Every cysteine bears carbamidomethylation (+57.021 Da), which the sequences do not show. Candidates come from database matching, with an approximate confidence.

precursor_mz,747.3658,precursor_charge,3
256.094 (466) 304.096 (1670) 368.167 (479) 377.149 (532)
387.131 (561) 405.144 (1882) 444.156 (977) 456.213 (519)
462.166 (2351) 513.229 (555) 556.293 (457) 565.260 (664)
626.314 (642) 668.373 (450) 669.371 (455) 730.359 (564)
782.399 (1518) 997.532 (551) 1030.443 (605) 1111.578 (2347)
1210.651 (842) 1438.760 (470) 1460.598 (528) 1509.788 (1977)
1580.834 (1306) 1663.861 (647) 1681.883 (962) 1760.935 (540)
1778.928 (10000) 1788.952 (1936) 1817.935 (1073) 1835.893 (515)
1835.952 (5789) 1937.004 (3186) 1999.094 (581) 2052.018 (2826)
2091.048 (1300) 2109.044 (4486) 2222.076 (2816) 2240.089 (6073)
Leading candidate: MGDTGPTAADLVNTLDHAELAK (99%)
PTMs: none
Calculated mass: 2239.0791 Da
Precursor error: -1.6 ppm
Cleavages seen: 13 of 21
Taxon: Caulobacter vibrioides
Measured neutral mass: 2239.076 Da
Fragment matches:
y6	668.373
y9	997.532
y10	1111.578
y10 2+	556.293
y11	1210.651
y13	1438.760
y14	1509.788
y15	1580.834
y16	1681.883
y17	1778.928
y18	1835.952
y19	1937.004
y20	2052.018
y21	2109.044
b3	304.096
b4	405.144
b5	462.166
b11	1030.443
y15-NH3 2+	782.399
y16-H2O	1663.861
y17-H2O	1760.935
y18-H2O	1817.935
y21-H2O	2091.048
b4-H2O	387.131
b5-H2O	444.156
a4	377.149
parent	2240.089

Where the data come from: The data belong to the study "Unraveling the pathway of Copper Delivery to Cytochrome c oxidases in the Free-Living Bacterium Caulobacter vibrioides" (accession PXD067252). The sample under study is from Caulobacter vibrioides NA1000. Conditions of this sample: strain: NA1000; material: whole cells. Protease: trypsin. Mass spectrometer: timsTOF Pro.